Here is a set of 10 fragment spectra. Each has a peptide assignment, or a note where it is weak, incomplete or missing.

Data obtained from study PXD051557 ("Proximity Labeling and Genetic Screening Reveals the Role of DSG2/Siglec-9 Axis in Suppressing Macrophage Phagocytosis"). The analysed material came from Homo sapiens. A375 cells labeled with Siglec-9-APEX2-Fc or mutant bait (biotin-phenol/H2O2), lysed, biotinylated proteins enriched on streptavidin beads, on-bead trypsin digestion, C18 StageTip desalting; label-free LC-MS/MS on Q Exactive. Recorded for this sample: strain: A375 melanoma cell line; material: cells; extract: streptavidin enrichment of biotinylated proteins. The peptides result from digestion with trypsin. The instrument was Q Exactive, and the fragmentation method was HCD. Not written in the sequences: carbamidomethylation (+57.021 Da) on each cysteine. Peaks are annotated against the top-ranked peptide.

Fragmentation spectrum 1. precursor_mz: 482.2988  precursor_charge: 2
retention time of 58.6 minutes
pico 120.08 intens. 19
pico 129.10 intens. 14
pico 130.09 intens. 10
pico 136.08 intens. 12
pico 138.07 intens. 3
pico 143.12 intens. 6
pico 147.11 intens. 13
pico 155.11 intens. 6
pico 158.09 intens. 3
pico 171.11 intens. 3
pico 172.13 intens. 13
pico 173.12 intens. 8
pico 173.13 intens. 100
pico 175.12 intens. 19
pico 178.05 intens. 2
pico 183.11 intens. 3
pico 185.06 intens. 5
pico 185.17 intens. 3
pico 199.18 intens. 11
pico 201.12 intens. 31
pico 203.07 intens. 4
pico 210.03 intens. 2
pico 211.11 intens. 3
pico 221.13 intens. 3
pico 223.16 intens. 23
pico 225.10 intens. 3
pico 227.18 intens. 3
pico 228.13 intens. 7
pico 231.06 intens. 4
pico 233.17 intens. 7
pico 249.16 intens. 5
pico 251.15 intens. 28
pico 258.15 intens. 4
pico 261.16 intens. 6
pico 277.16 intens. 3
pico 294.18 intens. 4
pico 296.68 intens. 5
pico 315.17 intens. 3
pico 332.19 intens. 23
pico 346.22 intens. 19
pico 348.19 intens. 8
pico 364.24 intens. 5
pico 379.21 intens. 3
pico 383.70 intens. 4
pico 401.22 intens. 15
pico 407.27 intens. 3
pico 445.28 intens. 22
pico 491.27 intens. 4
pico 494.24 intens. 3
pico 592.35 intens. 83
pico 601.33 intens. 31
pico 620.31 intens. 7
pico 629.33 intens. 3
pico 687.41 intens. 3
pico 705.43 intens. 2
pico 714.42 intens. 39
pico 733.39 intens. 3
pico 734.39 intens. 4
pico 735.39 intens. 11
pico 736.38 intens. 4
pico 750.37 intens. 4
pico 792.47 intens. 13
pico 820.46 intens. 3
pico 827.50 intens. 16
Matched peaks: {"y1 +K": 147.11, "y3 +NA": 332.19, "y4 +L": 445.28, "y5 +F": 592.35, "y5^2+": 296.68, "y1-H2O": 129.10, "y1-NH3": 130.09, "y2-NH3": 201.12, "y3-NH3": 315.17, "immonium F": 120.08}
First choice: KKNFLNAK via the M+1 peak 85% or other 15%
Modified residues: none; Calculated monoisotopic mass: 961.5709 Da; Intensity explained: 30%

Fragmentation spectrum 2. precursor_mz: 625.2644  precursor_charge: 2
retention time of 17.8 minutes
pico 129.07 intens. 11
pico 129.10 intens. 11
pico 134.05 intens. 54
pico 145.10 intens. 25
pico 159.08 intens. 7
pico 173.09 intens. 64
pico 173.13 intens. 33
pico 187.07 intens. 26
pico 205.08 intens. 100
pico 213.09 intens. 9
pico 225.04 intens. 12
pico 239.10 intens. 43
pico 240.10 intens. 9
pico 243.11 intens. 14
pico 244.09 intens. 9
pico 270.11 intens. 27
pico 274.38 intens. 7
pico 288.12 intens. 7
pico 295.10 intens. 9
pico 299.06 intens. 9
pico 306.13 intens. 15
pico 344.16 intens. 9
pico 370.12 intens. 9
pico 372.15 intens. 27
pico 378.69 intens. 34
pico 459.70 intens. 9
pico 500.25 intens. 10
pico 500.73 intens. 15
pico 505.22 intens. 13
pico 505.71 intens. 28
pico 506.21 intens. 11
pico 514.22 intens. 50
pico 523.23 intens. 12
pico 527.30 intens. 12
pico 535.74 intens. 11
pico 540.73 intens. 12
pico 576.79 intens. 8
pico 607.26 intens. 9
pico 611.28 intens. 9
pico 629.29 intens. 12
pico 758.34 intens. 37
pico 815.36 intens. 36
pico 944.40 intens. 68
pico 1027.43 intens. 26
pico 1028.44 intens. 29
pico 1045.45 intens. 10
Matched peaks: {"y1 +D": 134.05, "y2 +A": 205.08, "y3 +T": 306.13, "b2 +AG": 129.07, "b3 +N": 243.11, "b4 +E": 372.15, "b5 +K": 500.25, "b6 +E": 629.29, "b7 +E": 758.34, "b8 +G": 815.36, "b9 +E": 944.40, "b10 +T": 1045.45, "b10^2+": 523.23, "y2-H2O": 187.07, "y3-H2O": 288.12, "b6-H2O": 611.28, "b10-H2O": 1027.43, "b10-H2O^2+": 514.22, "a4": 344.16, "internal TA-CO": 145.10, "internal TA": 173.09, "internal NE": 244.09, "b10-H2O isotope": 1028.44}
First choice: AGNEKEEGETAD 99%
Modified residues: none; Calculated monoisotopic mass: 1248.5106 Da; Precursor error: +2.9 ppm; Intensity explained: 65%

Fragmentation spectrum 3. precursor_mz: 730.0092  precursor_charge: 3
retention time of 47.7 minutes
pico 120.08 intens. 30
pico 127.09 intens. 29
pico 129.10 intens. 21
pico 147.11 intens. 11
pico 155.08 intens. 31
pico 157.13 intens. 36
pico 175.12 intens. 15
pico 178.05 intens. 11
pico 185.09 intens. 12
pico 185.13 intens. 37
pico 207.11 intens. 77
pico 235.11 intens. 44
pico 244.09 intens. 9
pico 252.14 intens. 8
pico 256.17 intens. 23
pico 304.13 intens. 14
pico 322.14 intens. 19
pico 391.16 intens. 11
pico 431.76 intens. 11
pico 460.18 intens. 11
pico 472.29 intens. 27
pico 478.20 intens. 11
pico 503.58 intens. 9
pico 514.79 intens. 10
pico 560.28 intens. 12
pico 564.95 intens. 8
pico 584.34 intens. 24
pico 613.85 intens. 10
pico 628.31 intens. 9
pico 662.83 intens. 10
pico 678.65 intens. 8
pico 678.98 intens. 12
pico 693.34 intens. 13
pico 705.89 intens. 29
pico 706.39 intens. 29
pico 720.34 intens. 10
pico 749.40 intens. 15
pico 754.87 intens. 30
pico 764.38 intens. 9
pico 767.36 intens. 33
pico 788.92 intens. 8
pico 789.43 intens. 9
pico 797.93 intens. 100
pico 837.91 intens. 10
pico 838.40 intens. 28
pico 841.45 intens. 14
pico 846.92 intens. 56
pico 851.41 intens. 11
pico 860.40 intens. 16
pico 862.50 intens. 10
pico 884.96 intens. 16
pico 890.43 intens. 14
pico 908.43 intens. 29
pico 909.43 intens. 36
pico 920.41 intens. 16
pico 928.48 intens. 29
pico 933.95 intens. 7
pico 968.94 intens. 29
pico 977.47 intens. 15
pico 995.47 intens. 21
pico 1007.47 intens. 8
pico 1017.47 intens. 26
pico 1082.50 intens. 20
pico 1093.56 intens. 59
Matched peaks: {"y1 +R": 175.12, "y4 +PSI": 472.29, "y7 +PHR": 862.50, "y7^2+": 431.76, "y11^2+": 662.83, "y13^2+ +PS": 754.87, "y15^2+ +PS": 846.92, "y16^2+ +S": 890.43, "y17^2+ +S": 933.95, "y18^2+ +S": 977.47, "b2 +SF": 235.11, "b3 +S": 322.14, "y9-H3PO4^2+": 514.79, "y11-H3PO4^2+": 613.85, "y13-H3PO4^2+": 705.89, "y14-H3PO4^2+": 749.40, "y15-H3PO4^2+": 797.93, "y15-H2O^2+": 837.91, "y15-NH3^2+": 838.40, "y16-H3PO4^2+": 841.45, "y17-H3PO4^2+": 884.96, "y18-H3PO4^2+": 928.48, "b3-H2O": 304.13, "b4-H2O": 391.16, "b5-H2O": 478.20, "a2": 207.11, "internal SP": 185.09, "immonium F": 120.08, "y13-H3PO4^2+ isotope": 706.39}
First choice: SFSSSPSPSPTPS(ph)PHRPSIR 85% or other 15%
Modified residues: phosphorylation on S13; Calculated monoisotopic mass: 2187.0110 Da; Precursor error: -2.4 ppm; Intensity explained: 52%

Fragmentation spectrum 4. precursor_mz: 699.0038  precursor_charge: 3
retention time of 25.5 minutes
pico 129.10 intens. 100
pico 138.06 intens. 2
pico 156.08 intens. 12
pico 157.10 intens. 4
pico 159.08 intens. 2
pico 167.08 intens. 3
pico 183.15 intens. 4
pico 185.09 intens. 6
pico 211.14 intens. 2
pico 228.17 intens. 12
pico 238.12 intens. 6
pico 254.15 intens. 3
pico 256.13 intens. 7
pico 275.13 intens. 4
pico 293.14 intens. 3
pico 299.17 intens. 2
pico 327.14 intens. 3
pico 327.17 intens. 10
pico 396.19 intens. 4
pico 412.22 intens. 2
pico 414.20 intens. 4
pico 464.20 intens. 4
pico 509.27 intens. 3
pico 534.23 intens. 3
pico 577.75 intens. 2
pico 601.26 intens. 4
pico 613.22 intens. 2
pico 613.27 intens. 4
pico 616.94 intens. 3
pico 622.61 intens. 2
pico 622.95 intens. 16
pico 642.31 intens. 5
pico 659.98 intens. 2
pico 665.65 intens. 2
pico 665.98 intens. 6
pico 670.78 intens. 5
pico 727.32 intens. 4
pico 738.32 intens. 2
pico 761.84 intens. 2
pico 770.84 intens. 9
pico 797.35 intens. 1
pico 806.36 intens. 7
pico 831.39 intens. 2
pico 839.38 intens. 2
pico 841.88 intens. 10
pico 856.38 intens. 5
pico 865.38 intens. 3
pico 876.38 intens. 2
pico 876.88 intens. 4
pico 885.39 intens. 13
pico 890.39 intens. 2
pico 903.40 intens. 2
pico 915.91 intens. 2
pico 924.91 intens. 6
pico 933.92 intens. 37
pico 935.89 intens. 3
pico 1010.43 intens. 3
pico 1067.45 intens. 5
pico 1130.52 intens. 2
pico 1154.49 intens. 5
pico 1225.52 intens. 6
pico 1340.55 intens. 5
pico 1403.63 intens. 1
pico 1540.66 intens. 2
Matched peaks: -
First choice: unidentified

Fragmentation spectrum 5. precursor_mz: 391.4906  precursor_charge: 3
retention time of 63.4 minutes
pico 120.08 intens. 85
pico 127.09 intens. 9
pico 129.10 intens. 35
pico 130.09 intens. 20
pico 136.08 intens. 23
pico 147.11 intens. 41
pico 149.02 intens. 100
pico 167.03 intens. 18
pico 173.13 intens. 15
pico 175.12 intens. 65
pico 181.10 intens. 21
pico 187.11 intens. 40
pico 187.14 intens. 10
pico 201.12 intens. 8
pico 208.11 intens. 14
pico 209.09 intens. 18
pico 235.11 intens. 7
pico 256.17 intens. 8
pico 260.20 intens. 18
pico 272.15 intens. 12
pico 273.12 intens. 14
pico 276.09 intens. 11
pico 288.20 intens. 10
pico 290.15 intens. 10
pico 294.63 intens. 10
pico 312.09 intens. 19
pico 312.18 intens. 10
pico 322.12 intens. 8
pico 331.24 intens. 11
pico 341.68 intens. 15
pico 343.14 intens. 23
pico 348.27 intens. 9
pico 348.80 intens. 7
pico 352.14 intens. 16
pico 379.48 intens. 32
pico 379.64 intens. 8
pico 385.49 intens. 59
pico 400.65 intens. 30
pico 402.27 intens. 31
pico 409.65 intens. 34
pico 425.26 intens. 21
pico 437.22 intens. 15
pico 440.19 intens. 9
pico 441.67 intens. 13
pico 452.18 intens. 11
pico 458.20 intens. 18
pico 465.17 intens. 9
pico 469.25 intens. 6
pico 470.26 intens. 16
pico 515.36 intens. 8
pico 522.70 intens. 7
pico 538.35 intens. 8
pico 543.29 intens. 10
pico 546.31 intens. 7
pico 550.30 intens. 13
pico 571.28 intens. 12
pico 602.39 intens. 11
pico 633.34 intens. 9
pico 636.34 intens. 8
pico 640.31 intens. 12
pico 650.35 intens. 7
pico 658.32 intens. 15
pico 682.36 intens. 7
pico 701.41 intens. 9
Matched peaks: {"y1 +R": 175.12, "y2 +D": 290.15, "y3 +F": 437.22, "y4 +L": 550.30, "y5^2+ +D(ca)": 352.14, "y6^2+ +D": 409.65, "y8^2+ +PE": 522.70, "y8^3+": 348.80, "y2-NH3": 273.12, "y5-H2O^2+": 343.14, "y6-H2O^2+": 400.65, "y7-H2O^2+": 465.17, "b2-H2O": 208.11, "b2-NH3": 209.09, "b4-H2O": 452.18, "precursor-H2O^3+": 385.49, "immonium F": 120.08}
First choice: QPEDDLFDR with a calcium ion in place of two protons (+37.947 Da); the site is not settled 90%

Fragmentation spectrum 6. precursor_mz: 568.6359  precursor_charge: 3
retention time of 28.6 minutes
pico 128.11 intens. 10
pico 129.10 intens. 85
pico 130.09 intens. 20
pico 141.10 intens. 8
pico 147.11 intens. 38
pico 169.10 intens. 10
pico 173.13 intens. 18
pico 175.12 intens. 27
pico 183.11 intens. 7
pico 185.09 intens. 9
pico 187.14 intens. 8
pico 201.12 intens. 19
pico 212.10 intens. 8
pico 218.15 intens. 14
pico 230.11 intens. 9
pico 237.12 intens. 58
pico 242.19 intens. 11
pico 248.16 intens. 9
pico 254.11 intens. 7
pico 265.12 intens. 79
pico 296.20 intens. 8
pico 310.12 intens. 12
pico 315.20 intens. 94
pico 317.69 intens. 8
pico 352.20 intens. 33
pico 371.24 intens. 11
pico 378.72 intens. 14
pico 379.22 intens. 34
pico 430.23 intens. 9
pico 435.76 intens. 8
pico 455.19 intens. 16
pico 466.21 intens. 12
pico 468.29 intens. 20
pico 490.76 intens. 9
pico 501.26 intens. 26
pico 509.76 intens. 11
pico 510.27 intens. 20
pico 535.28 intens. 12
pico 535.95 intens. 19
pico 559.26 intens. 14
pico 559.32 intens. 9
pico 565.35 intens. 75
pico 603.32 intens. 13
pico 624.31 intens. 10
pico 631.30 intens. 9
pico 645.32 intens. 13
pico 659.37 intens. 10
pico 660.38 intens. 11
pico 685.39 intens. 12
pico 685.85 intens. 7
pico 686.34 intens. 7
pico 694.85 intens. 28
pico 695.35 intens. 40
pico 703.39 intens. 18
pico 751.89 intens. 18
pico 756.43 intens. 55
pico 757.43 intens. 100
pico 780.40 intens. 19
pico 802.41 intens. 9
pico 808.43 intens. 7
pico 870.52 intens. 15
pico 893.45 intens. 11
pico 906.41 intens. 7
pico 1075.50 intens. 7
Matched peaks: {"y1 +K": 147.11, "y2 +A": 218.15, "y3 +P": 315.20, "y4 +D": 430.23, "y6 +GH": 624.31, "y8 +GV": 780.40, "y10^2+ +TH": 509.76, "y12^2+ +QD": 631.30, "y13^2+ +K": 695.35, "y14^2+ +L": 751.89, "y15^2+ +T": 802.41, "y15^3+": 535.28, "b2 +VT": 201.12, "b6": 685.39, "b9^2+ +THG": 490.76, "b13^2+": 694.85, "y1-H2O": 129.10, "y1-NH3": 130.09, "b2-H2O": 183.11, "b3-H2O": 296.20, "b13-H2O^2+": 685.85, "b13-NH3^2+": 686.34, "a2": 173.13, "internal GHD": 310.12, "y10^2+ isotope": 510.27}
First choice: VTLKQDTHGVGHDPAK via the M+1 peak 99%
Modified residues: none; Calculated monoisotopic mass: 1701.8798 Da; Intensity explained: 39%

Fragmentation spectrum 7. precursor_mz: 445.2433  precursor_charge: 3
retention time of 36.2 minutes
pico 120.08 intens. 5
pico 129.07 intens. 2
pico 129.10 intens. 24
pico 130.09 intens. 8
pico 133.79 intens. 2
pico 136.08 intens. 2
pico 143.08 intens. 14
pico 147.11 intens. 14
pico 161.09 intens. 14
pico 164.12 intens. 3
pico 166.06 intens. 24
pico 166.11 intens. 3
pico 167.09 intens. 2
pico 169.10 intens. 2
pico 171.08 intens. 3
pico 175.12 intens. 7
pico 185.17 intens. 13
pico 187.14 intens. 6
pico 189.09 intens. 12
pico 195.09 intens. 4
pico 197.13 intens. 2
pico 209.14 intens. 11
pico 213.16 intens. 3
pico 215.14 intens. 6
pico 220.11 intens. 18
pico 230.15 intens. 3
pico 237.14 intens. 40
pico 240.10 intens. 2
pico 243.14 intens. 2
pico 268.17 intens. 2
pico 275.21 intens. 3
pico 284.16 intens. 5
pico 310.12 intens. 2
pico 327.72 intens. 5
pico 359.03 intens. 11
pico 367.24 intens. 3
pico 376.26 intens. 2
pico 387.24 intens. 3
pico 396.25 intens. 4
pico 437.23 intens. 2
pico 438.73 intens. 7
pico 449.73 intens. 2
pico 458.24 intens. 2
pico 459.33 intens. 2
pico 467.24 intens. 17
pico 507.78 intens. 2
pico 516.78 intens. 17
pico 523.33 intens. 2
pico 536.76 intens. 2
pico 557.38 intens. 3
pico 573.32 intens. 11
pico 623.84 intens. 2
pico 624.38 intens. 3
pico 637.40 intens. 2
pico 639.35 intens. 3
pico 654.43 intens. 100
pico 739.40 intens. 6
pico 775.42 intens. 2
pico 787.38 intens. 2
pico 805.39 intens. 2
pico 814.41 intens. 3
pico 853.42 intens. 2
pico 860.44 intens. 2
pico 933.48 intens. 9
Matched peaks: {"y1 +R": 175.12, "y2^2+ +R": 166.11, "y8^2+": 516.78, "y10^2+ +LT": 623.84, "y8-H2O^2+": 507.78, "b3-H2O": 284.16}
First choice: SLTRS(ph)PPAIRR 30% or STLRS(ph)PPAIRR 10% or TISGSYQLTVHK 5% or other 55%

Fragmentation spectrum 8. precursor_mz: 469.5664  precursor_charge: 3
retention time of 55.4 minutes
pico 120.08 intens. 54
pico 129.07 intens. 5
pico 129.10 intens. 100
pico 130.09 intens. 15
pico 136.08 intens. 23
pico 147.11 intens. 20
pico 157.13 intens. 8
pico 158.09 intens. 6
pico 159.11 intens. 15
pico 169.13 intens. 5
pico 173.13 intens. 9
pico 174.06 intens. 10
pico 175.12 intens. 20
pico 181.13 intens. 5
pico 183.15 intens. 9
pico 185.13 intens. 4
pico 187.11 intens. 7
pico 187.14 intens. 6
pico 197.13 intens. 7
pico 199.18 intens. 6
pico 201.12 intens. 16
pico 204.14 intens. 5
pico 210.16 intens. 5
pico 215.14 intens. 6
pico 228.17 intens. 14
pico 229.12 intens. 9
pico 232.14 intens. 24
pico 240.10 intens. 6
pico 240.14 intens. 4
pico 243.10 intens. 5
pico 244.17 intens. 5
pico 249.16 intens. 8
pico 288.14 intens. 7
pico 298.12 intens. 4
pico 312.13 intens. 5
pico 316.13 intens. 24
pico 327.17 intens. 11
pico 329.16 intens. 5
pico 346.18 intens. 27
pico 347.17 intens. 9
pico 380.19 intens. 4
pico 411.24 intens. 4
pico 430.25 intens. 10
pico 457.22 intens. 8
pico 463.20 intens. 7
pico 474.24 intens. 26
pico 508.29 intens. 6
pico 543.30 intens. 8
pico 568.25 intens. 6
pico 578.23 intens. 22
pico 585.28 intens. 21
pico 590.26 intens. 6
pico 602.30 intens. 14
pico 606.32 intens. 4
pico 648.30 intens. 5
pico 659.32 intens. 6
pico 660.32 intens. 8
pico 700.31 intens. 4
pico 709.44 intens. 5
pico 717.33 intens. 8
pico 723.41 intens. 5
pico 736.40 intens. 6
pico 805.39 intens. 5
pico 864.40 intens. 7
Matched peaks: {"y1 +R": 175.12, "y2 +G": 232.14, "y3 +N": 346.18, "y4 +Q": 474.24, "y5 +Q": 602.30, "y6 +D": 717.33, "y7 +F": 864.40, "y9^2+ +PW(diox)": 590.26, "b2 +KV": 228.17, "b4 +PW(diox)": 543.30, "b6 +FD": 805.39, "y1-NH3": 158.09, "y3-NH3": 329.16, "y4-NH3": 457.22, "y5-NH3": 585.28, "y6-NH3": 700.31, "b2-H2O": 210.16, "internal PW(diox)F": 463.20, "internal PW(diox)FD": 578.23, "immonium F": 120.08}
First choice: KVPW(diox)FDQQNGR 90%
Modified residues: dioxidation on W4; Calculated monoisotopic mass: 1405.6739 Da; Precursor error: +2.5 ppm; Intensity explained: 39%

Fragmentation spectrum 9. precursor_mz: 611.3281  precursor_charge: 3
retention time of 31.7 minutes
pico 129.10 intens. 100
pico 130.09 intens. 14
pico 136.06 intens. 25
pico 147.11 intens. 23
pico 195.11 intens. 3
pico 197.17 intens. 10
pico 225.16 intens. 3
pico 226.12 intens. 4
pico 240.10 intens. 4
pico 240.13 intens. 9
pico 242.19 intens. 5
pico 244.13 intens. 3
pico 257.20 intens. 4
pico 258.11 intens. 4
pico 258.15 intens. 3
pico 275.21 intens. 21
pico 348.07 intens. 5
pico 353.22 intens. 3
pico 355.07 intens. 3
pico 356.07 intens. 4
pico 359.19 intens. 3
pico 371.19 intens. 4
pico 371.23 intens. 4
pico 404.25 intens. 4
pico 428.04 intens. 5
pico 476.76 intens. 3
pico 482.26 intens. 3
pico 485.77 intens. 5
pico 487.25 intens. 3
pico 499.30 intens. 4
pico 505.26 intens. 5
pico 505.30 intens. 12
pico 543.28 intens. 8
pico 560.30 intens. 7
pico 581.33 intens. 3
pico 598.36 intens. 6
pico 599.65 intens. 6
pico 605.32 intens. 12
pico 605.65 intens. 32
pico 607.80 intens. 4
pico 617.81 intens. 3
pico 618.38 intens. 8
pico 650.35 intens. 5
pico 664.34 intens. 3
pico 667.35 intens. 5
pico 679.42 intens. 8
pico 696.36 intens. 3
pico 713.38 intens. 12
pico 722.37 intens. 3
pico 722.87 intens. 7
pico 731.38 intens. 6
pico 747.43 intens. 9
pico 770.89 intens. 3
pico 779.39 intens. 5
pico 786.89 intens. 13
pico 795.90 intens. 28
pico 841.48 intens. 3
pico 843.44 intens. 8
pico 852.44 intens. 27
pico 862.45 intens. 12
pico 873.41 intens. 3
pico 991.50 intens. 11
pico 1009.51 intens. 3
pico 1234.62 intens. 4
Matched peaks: {"y1 +K": 147.11, "y4 +EKT": 505.30, "y5 +I": 618.38, "y6 +E": 747.43, "y7 +D": 862.45, "y14^2+": 852.44, "b8^2+": 485.77, "b9^2+ +D": 543.28, "b10^2+ +E": 607.80, "b11^2+ +I": 664.34, "b14^2+ +EKT": 843.44, "y1-H2O": 129.10, "y1-NH3": 130.09, "b2-NH3": 240.13, "b8-H2O^2+": 476.76, "precursor-H2O^3+": 605.32, "precursor-NH3^3+": 605.65, "internal IEK-H2O": 353.22, "internal EKT": 359.19, "internal IEK": 371.23}
First choice: KQQE(me)ETLVDEIEKTK 20% or KQQEE(me)TLVDEIEKTK 20% or other 60%
The site of the modification is ambiguous.

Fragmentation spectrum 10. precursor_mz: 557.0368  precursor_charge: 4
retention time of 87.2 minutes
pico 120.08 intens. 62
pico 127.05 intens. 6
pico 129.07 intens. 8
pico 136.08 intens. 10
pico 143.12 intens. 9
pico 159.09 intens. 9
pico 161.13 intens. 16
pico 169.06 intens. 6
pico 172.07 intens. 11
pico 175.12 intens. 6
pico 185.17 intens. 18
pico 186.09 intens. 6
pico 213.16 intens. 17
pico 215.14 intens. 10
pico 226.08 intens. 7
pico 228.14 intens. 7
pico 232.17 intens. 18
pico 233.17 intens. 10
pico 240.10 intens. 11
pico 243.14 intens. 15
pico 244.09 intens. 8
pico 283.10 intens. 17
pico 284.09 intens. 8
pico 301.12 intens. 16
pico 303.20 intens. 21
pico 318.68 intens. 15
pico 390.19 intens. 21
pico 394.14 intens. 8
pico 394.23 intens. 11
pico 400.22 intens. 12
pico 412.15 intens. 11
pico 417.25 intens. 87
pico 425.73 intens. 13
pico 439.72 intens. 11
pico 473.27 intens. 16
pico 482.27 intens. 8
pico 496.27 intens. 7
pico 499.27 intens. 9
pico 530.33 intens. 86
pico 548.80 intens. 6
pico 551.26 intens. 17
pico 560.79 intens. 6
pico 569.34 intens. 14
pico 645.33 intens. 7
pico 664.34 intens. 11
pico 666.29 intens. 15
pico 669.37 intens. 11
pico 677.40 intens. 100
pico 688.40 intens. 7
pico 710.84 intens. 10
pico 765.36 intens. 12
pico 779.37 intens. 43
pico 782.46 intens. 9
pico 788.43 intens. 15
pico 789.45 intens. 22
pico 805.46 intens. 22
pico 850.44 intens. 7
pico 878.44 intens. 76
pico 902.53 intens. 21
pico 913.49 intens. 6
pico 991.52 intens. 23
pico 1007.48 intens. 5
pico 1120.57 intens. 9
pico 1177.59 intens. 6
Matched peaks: -
First choice: no peptide assigned